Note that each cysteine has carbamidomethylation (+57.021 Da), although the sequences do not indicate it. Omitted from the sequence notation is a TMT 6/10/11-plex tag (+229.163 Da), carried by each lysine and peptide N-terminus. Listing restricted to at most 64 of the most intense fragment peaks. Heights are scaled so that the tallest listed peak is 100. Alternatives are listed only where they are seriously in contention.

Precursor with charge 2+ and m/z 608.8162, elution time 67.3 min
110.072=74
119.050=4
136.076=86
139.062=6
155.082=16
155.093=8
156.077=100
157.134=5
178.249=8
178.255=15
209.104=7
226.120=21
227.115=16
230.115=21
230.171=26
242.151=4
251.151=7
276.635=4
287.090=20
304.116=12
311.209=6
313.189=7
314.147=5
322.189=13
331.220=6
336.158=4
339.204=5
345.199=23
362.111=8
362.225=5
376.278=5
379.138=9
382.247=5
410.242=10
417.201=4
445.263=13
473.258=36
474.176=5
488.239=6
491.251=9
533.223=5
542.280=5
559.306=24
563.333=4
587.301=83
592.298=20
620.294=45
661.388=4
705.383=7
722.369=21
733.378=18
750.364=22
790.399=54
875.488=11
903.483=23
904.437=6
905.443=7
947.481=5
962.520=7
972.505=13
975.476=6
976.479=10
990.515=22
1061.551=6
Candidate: TCEIGLSAH (0.99)
Formula: C48[13C]4H86N13[15N]O17S; Bond coverage: 8 of 8; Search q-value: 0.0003; From protein: D-lactate dehydrogenase (cytochrome) (Dhaf_3228, B8G1J4); Termini: one end was not made by the enzyme; Order taken from the database: none
Labelled peaks:
156.077 → y1+
110.072 → immonium H
790.399 → b5+
620.294 → b3+
230.171 → cleaved tag
903.483 → b6+
990.515 → b7+
592.298 → a3+
733.378 → b4+
227.115 → y2+
972.505 → b7-H2O+
875.488 → a6+
491.251 → b2+
962.520 → a7+
209.104 → y2-H2O+
705.383 → a4+
331.220 → b1+
1061.551 → b8+
314.147 → y3+

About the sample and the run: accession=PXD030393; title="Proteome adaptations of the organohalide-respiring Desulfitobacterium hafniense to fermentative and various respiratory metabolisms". The sample was prepared from Desulfitobacterium hafniense DCB-2. Recorded for this sample: strain: DCB-2; material: cells; extract: OFF-Gel peptide fraction; fraction: 04. The digestion used trypsin. Instrument: Orbitrap Fusion Lumos, HCD.